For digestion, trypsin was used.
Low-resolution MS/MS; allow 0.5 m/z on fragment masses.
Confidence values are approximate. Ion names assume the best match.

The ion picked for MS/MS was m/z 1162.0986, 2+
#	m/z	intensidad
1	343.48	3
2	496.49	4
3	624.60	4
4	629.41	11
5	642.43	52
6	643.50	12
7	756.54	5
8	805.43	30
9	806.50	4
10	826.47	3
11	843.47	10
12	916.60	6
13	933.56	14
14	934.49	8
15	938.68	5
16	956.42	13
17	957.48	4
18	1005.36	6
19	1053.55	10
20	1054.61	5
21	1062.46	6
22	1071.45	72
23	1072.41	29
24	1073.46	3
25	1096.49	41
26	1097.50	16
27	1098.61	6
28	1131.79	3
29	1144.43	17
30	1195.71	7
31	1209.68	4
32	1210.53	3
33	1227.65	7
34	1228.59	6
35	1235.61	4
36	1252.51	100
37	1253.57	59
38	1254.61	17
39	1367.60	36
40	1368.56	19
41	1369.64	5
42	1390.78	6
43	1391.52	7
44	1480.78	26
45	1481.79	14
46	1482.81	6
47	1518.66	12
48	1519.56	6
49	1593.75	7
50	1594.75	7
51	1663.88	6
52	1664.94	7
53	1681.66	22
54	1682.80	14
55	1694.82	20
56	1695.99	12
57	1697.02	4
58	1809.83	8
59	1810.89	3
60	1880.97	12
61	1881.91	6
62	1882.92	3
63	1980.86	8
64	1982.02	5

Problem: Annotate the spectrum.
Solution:
mz,ion
642.43,y6
805.43,y7
933.56,y8
1096.49,y9
1195.71,y10
1252.51,y11
1367.60,y12
1480.78,y13
1593.75,y14
1694.82,y15
1809.83,y16
1880.97,y17
629.41,b6
843.47,b8
956.42,b9
1071.45,b10
1227.65,b12
1390.78,b13
1518.66,b14
1681.66,b15
1980.86,b18
916.60,y8-NH3
1235.61,y11-NH3
826.47,b8-NH3
1053.55,b10-H2O
1209.68,b12-H2O
1663.88,b15-H2O
643.50,y6 isotope
806.50,y7 isotope
934.49,y8 isotope
957.48,b9 isotope
1072.41,b10 isotope
1097.50,y9 isotope
1228.59,b12 isotope
1253.57,y11 isotope
1368.56,y12 isotope
1481.79,y13 isotope
1519.56,b14 isotope
1594.75,y14 isotope
1664.94,b15-H2O isotope
1682.80,b15 isotope
1695.99,y15 isotope
1810.89,y16 isotope
1881.91,y17 isotope
1982.02,b18 isotope

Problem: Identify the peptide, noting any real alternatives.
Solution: SINKADTLIDGVYQYPTTPAR
Probability correct: 0.99

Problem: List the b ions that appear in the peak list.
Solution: b6, b8, b9, b10, b12, b13, b14, b15 and b18.

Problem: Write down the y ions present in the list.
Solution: y6, y7, y8, y9, y10, y11, y12, y13, y14, y15, y16 and y17.